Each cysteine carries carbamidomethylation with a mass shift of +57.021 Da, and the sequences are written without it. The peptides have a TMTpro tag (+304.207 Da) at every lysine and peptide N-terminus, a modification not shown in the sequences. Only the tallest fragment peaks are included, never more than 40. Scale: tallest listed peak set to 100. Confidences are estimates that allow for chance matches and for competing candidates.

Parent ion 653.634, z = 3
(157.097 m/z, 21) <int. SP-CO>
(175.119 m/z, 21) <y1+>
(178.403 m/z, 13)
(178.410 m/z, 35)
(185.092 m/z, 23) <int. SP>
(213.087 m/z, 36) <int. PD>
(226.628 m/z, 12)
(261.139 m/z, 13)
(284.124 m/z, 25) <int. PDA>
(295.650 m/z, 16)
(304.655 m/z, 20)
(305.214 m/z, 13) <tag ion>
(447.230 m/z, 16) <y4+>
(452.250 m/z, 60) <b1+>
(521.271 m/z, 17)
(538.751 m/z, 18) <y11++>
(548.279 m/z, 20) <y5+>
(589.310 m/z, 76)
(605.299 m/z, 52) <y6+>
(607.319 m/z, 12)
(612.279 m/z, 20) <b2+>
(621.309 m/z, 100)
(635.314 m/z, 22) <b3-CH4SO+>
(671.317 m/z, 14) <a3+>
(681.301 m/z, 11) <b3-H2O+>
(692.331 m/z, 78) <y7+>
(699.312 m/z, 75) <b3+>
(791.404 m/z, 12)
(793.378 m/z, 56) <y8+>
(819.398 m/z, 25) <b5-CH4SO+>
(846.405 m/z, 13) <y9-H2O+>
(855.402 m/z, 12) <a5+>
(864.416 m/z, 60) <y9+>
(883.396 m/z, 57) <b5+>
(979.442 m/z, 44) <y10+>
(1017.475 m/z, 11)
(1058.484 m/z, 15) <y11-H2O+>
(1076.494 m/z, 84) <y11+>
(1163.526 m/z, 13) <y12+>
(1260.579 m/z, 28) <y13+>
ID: M[Oxidation]CSPSPDATSGTGSQR, 99%
Modifications: oxidation on M1
Elemental formula: C70[13C]7H128N22[15N]2O31S2
Explained intensity: 73%
Backbone bonds with an ion: 13 of 15
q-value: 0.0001
Protein: Centrosomal protein of 78 kDa (CEP78, Q5JTW2)
Protein's organism: Homo sapiens
Observed mass: 1957.880 Da

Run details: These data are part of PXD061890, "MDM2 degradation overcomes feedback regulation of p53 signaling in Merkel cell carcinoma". The sample under study is from Homo sapiens. The protease here was trypsin. Mass spectrometer Orbitrap Fusion Lumos, fragmentation HCD.